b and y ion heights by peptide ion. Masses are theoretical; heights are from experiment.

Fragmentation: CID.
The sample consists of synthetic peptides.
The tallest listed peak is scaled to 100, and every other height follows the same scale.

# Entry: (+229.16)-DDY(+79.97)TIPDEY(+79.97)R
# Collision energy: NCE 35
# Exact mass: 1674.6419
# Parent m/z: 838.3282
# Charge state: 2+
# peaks
345.20 <8%> b1;
418.15 <20%> y2;
460.22 <19%> b2;
547.19 <29%> y3;
662.22 <5%> y4;
666.23 <1%> y9 2+;
703.25 <8%> b3;
759.27 <100%> y5;
804.30 <14%> b4;
872.35 <7%> y6;
917.39 <60%> b5;
973.40 <6%> y7;
1014.44 <2%> b6;
1129.47 <32%> b7;
1216.43 <14%> y8;
1258.51 <11%> b8;
1331.46 <7%> y9;
1501.54 <3%> b9
$$$$

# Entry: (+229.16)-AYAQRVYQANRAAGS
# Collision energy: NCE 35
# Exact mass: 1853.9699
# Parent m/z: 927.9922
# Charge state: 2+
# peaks
301.21 <10%> b1;
461.25 <8%> y5;
464.27 <21%> b2;
535.31 <18%> b3;
541.30 <3%> b7 2+;
575.29 <5%> y6;
596.81 <3%> y11 2+;
605.33 <6%> b8 2+;
640.85 <3%> b9 2+;
646.33 <10%> y7;
660.84 <2%> y12 2+;
663.37 <11%> b4;
696.36 <6%> y13 2+;
697.87 <13%> b10 2+;
774.39 <8%> y8;
775.92 <76%> b11 2+;
777.89 <23%> y14 2+;
811.44 <18%> b12 2+;
819.47 <26%> b5;
846.96 <13%> b13 2+;
875.47 <100%> b14 2+;
937.45 <15%> y9;
1036.52 <19%> y10;
1081.60 <15%> b7;
1192.62 <11%> y11;
1209.66 <11%> b8;
1280.69 <11%> b9;
1394.74 <11%> b10
$$$$

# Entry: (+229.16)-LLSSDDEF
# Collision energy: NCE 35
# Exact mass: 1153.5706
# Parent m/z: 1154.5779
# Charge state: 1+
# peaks
343.25 <8%> b1;
456.34 <17%> b2;
525.18 <2%> y4;
543.37 <12%> b3;
612.21 <3%> y5;
630.40 <6%> b4;
699.25 <2%> y6;
745.43 <45%> b5;
812.33 <2%> y7;
860.46 <100%> b6;
989.50 <51%> b7
$$$$

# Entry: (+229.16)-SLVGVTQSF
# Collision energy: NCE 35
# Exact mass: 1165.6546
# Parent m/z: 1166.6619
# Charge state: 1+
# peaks
430.29 <29%> b2;
529.35 <59%> b3;
586.38 <68%> b4;
638.31 <1%> y6;
685.44 <100%> b5;
737.38 <4%> y7;
786.49 <51%> b6;
850.47 <4%> y8;
914.55 <76%> b7;
1001.58 <77%> b8
$$$$

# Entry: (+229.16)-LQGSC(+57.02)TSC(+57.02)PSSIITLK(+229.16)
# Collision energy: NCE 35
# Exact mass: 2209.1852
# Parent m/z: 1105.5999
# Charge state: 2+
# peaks
343.25 <17%> b1;
376.28 <29%> y1;
471.31 <19%> b2;
489.36 <24%> y2;
528.33 <6%> b3;
590.41 <65%> y3;
615.37 <14%> b4;
703.49 <38%> y4;
775.40 <15%> b5;
798.42 <3%> y12 2+;
816.58 <15%> y5;
876.44 <28%> b6;
903.61 <17%> y6;
934.48 <8%> y15 2+;
963.48 <34%> b7;
990.64 <10%> y7;
1087.69 <100%> y8;
1123.51 <44%> b8;
1247.72 <28%> y9;
1307.59 <11%> b10;
1334.76 <21%> y10;
1394.62 <19%> b11;
1435.80 <14%> y11;
1507.71 <23%> b12;
1595.83 <5%> y12;
1620.79 <33%> b13;
1682.87 <10%> y13;
1721.84 <14%> b14;
1739.89 <21%> y14;
1834.92 <12%> b15;
1867.95 <6%> y15
$$$$

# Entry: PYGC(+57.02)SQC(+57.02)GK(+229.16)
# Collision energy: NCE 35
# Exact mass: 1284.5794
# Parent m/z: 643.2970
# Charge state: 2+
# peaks
261.12 <13%> b2;
318.14 <12%> b3;
361.20 <3%> y4 2+;
376.28 <18%> y1;
404.71 <6%> y5 2+;
433.30 <77%> y2;
478.18 <20%> b4;
484.73 <8%> y6 2+;
513.24 <17%> y7 2+;
565.21 <14%> b5;
593.33 <100%> y3;
594.77 <65%> y8 2+;
693.27 <13%> b6;
721.39 <39%> y4;
808.42 <61%> y5;
853.30 <10%> b7;
910.32 <3%> b8;
968.45 <16%> y6;
1025.47 <72%> y7;
1188.53 <3%> y8
$$$$

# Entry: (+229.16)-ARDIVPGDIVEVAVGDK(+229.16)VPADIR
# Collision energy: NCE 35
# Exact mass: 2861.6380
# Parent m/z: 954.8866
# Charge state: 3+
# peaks
288.20 <14%> y2;
457.31 <3%> b2;
474.27 <1%> y4;
514.33 <13%> y7 2+;
527.30 <4%> b8 2+;
571.32 <7%> y5;
572.34 <4%> b3;
583.84 <2%> b9 2+;
600.35 <3%> y9 2+;
633.37 <4%> b10 2+;
670.39 <3%> y6;
685.42 <3%> b4;
697.90 <13%> b11 2+;
734.94 <4%> y12 2+;
747.43 <9%> b12 2+;
782.95 <11%> b13 2+;
784.49 <7%> b5;
799.46 <4%> y13 2+;
832.48 <4%> b14 2+;
848.99 <8%> y14 2+;
860.99 <3%> b15 2+;
881.54 <3%> b6;
905.54 <21%> y15 2+;
918.51 <18%> b16 2+;
938.56 <4%> b7;
991.56 <1%> y17 2+;
1027.65 <2%> y7;
1040.09 <3%> y18 2+;
1053.59 <13%> b8;
1089.62 <9%> y19 2+;
1097.14 <8%> b17 2+;
1142.67 <2%> y8;
1146.67 <19%> b18 2+;
1166.67 <2%> b9;
1195.20 <2%> b19 2+;
1199.69 <8%> y9;
1203.68 <4%> y21 2+;
1230.71 <3%> b20 2+;
1265.74 <5%> b10;
1281.73 <2%> y22 2+;
1288.23 <100%> b21 2+;
1298.76 <5%> y10;
1344.77 <8%> b22 2+;
1369.80 <3%> y11;
1394.78 <4%> b11;
1468.87 <1%> y12;
1493.85 <2%> b12;
1564.89 <3%> b13;
1663.96 <2%> b14;
1836.01 <12%> b16
$$$$

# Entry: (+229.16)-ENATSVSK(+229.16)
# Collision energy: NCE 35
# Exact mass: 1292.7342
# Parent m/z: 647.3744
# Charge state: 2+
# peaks
359.21 <53%> b1;
375.73 <6%> y5 2+;
376.28 <51%> y1;
411.25 <2%> y6 2+;
463.31 <100%> y2;
468.27 <1%> y7 2+;
473.26 <57%> b2;
544.29 <70%> b3;
562.38 <48%> y3;
649.41 <2%> y4;
732.37 <43%> b5;
750.46 <76%> y5;
821.49 <41%> y6;
831.44 <48%> b6;
918.47 <31%> b7;
935.54 <80%> y7
$$$$

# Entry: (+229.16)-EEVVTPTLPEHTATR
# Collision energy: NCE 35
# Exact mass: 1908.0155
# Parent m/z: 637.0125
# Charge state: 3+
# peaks
293.16 <4%> y5 2+;
347.20 <2%> y3;
406.21 <22%> y7 2+;
448.25 <7%> y4;
462.75 <6%> y8 2+;
488.26 <3%> b2;
513.27 <1%> y9 2+;
561.80 <21%> y10 2+;
585.31 <12%> y5;
587.32 <14%> b3;
612.32 <12%> y11 2+;
686.39 <31%> b4;
711.39 <1%> y13 2+;
714.35 <5%> y6;
731.39 <4%> b11 2+;
775.91 <2%> y14 2+;
781.92 <3%> b12 2+;
787.44 <61%> b5;
811.41 <100%> y7;
867.96 <6%> b14 2+;
924.49 <5%> y8;
985.54 <12%> b7;
1025.54 <4%> y9;
1098.62 <12%> b8;
1122.59 <7%> y10
$$$$

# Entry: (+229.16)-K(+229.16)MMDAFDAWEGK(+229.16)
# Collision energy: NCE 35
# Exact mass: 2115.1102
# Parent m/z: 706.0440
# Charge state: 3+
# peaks
294.22 <3%> b1 2+;
374.71 <2%> y4 2+;
376.28 <15%> y1;
425.26 <2%> b3 2+;
433.30 <100%> y2;
562.34 <95%> y3;
576.80 <1%> y8 2+;
587.43 <4%> b1;
591.82 <31%> b6 2+;
699.83 <1%> y10 2+;
718.47 <2%> b2;
748.42 <61%> y4;
765.35 <5%> y11 2+;
777.90 <41%> b9 2+;
819.46 <86%> y5;
842.42 <72%> b10 2+;
849.51 <2%> b3;
870.93 <7%> b11 2+;
934.48 <24%> y6;
964.54 <6%> b4;
1035.57 <8%> b5;
1081.55 <6%> y7;
1152.59 <30%> y8;
1182.64 <5%> b6;
1267.62 <3%> y9;
1297.67 <6%> b7;
1368.71 <10%> b8;
1529.70 <1%> y11;
1554.78 <1%> b9
$$$$

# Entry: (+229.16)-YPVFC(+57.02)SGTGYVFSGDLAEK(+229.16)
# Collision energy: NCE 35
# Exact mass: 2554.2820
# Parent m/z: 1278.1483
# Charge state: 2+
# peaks
376.28 <24%> y1;
393.23 <27%> b1;
490.29 <7%> b2;
505.32 <22%> y2;
576.36 <22%> y3;
589.35 <26%> b3;
679.36 <2%> y10 2+;
689.44 <100%> y4;
736.42 <26%> b4;
758.40 <3%> y12 2+;
786.91 <9%> y13 2+;
804.47 <13%> y5;
830.42 <5%> y14 2+;
861.49 <35%> y6;
896.45 <24%> b5;
910.44 <3%> y15 2+;
948.52 <60%> y7;
983.49 <20%> b6;
1033.51 <5%> y17 2+;
1040.51 <15%> b7;
1082.04 <8%> y18 2+;
1095.59 <90%> y8;
1141.55 <21%> b8;
1194.66 <50%> y9;
1198.58 <19%> b9;
1357.72 <19%> y10;
1361.64 <30%> b10;
1414.74 <32%> y11;
1460.71 <36%> b11;
1515.79 <16%> y12;
1572.81 <24%> y13;
1607.78 <13%> b12;
1659.84 <27%> y14;
1694.81 <9%> b13;
1751.83 <2%> b14;
1819.87 <19%> y15;
1866.86 <37%> b15;
1966.94 <12%> y16;
1979.94 <7%> b16
$$$$

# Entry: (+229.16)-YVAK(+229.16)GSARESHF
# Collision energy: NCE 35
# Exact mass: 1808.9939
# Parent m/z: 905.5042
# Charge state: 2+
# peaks
303.15 <1%> y2;
390.18 <2%> y3;
393.23 <14%> b1;
492.30 <9%> b2;
519.22 <3%> y4;
563.34 <7%> b3;
568.35 <2%> b7 2+;
624.34 <6%> y9 2+;
646.40 <15%> b8 2+;
659.86 <2%> y10 2+;
675.32 <8%> y5;
709.39 <9%> y11 2+;
710.92 <19%> b9 2+;
746.36 <9%> y6;
754.44 <31%> b10 2+;
822.96 <100%> b11 2+;
833.39 <9%> y7;
890.41 <15%> y8;
920.60 <11%> b4;
977.62 <4%> b5;
1064.65 <2%> b6;
1135.69 <5%> b7;
1247.67 <9%> y9;
1291.79 <3%> b8;
1318.71 <14%> y10;
1417.77 <12%> y11;
1420.83 <4%> b9;
1507.86 <3%> b10
$$$$

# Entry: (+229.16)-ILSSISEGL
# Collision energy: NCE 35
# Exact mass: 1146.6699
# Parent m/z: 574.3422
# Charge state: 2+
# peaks
189.12 <21%> y2;
318.17 <14%> y3;
343.25 <7%> b1;
405.20 <48%> y4;
456.34 <17%> b2;
518.28 <43%> y5;
543.37 <26%> b3;
605.31 <5%> y6;
630.40 <10%> b4;
692.35 <7%> y7;
743.49 <100%> b5;
805.43 <5%> y8;
830.52 <45%> b6;
959.56 <62%> b7;
1016.58 <26%> b8
$$$$